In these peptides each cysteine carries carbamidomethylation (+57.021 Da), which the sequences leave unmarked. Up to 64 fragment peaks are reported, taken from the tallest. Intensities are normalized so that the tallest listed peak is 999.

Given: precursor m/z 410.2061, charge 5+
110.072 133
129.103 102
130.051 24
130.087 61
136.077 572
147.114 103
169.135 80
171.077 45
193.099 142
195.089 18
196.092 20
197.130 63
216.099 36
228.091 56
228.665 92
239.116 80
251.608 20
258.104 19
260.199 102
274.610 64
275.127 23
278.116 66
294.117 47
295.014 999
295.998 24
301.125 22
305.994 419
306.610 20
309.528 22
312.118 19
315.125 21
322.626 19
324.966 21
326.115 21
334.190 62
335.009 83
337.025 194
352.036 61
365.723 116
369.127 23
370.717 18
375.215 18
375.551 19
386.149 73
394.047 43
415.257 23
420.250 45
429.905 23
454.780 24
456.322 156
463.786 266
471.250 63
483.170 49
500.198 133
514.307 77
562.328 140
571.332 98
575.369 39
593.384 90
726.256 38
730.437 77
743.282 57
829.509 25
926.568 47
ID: THM[+15.9949]NEGGYNTPVHHPVIK
Confidence in the match: 99%
Modifications: oxidation on M3
Calculated mass: 2045.9741 Da
Precursor error: +9.7 ppm
Bond coverage: 14 of 17
Taxon: Homo sapiens
Order taken from the database: T1-H2, P15-V16
Peaks accounted for:
- immonium H, 110.072
- y1-H2O, 129.103
- y1-NH3, 130.087
- immonium Y, 136.077
- y1, 147.114
- int. PV-CO, 169.135
- int. PV, 197.130
- int. NT, 216.099
- y4(2+), 228.665
- b2, 239.116
- y2, 260.199
- int. HH, 275.127
- int. YN, 278.116
- b5-NH3(2+), 306.610
- y8(3+), 309.528
- b5(2+), 315.125
- int. PVH, 334.190
- y6(2+), 365.723
- b3, 386.149
- y7(2+), 415.257
- y4, 456.322
- y8(2+), 463.786
- int. PVHH, 471.250
- b4-NH3, 483.170
- b4, 500.198
- y9(2+), 514.307
- y10-H2O(2+), 562.328
- y10(2+), 571.332
- y5, 593.384
- b7-NH3, 726.256
- y6, 730.437
- b7, 743.282
- y7, 829.509
- y8, 926.568

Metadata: The sample was prepared from Homo sapiens. Proteins were cut into peptides with trypsin. Frag. method: HCD.